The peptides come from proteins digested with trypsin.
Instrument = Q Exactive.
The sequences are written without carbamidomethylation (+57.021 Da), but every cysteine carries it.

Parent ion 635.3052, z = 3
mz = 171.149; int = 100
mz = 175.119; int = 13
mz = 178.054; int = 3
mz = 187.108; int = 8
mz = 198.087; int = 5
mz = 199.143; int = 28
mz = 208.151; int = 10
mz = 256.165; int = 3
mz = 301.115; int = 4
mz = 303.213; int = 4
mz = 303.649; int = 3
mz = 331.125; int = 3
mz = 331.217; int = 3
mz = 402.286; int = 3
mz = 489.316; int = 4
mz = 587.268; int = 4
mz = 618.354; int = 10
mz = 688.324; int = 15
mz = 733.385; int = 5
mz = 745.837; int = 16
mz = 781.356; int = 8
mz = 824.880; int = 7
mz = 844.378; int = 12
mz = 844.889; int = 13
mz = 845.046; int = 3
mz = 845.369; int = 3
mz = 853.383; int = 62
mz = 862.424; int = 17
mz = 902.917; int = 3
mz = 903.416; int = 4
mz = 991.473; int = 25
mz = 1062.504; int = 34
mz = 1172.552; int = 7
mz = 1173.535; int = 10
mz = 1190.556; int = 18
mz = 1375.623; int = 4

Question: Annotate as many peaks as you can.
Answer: 175.119 is y1; 303.213 is y2; 402.286 is y3; 489.316 is y4; 618.354 is y5; 733.385 is y6; 862.424 is y7; 991.473 is y8; 1062.504 is y9; 1190.556 is y10; 688.324 is y12++; 745.837 is y13++; 781.356 is y14++; 853.383 is y16++; 902.917 is y17++; 199.143 is b2; 256.165 is b3; 1172.552 is y10-H2O; 1173.535 is y10-NH3; 587.268 is y10-NH3++; 844.378 is y16-H2O++; 171.149 is a2; 187.108 is int SV; 301.115 is int DGQ; 331.125 is int GSAD; 903.416 is y17++ isotope

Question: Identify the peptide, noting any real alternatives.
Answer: {"VVGSADGQQAEEDESVKR": 0.99}

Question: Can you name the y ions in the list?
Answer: y1, y2, y3, y4, y5, y6, y7, y8, y9, y10, y12, y13, y14, y16 and y17.

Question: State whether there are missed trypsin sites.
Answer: 1 left uncut: after K17.

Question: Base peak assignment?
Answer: Peak m/z 171.149 -> a2: the first 2 residues (VV), charge 1+, minus CO.